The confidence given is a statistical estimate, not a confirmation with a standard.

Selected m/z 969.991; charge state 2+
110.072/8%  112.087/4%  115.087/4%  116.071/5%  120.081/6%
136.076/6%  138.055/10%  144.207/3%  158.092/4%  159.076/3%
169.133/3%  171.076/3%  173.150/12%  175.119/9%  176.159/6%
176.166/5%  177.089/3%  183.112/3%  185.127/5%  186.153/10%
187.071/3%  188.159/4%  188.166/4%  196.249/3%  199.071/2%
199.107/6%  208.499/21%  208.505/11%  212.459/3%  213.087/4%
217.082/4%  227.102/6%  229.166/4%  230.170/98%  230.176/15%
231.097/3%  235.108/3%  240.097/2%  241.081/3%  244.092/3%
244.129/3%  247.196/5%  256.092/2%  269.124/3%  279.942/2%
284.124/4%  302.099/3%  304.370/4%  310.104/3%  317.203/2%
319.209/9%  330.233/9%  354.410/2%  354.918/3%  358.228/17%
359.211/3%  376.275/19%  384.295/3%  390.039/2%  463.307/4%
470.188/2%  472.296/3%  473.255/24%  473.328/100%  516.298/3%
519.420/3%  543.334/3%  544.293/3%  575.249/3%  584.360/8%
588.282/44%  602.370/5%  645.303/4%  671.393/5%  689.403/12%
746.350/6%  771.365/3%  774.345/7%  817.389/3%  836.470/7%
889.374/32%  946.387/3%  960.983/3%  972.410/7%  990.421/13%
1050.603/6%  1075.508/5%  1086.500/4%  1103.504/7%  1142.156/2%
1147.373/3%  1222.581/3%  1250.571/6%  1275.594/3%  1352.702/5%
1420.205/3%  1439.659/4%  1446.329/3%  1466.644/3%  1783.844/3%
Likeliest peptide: [TMT6plex]-QDDGEDTLFSEPK[TMT6plex] 99%
Elemental formula: C78[13C]8H133N17[15N]2O31
Matched intensity: 62%
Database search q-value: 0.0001
Source protein: Uncharacterized protein C1orf198 (C1orf198, Q9H425)
Protein positions: 294-306
Species: Homo sapiens
Residues the ladder does not order: none
Fragment ions: {"F immonium": 120.081, "GE-CO internal": 159.076, "GE internal": 187.071, "DT-H2O internal": 199.071, "EP-CO internal": 199.107, "DT internal": 217.082, "EP internal": 227.102, "tag ion": 230.170, "FS internal": 235.108, "DGE internal": 302.099, "a(1)": 330.233, "b(1)": 358.228, "y(1)": 376.275, "b(2)": 473.255, "y(2)": 473.328, "y(3)-H2O": 584.360, "b(3)": 588.282, "y(3)": 602.370, "b(4)": 645.303, "y(4)-H2O": 671.393, "y(4)": 689.403, "a(5)": 746.350, "b(5)": 774.345, "y(5)": 836.470, "b(6)": 889.374, "parent-H2O²⁺": 960.983, "b(7)-H2O": 972.410, "b(7)": 990.421, "y(7)": 1050.603, "a(8)": 1075.508, "b(8)": 1103.504, "a(9)": 1222.581, "b(9)": 1250.571, "b(11)": 1466.644}

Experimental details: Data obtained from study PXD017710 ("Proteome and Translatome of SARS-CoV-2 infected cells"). Source species: Homo sapiens. Experimental condition: run type: fraction series; material: cells; fraction: 1. Digestion: trypsin. Spectra from Q Exactive HF, fragmentation method HCD.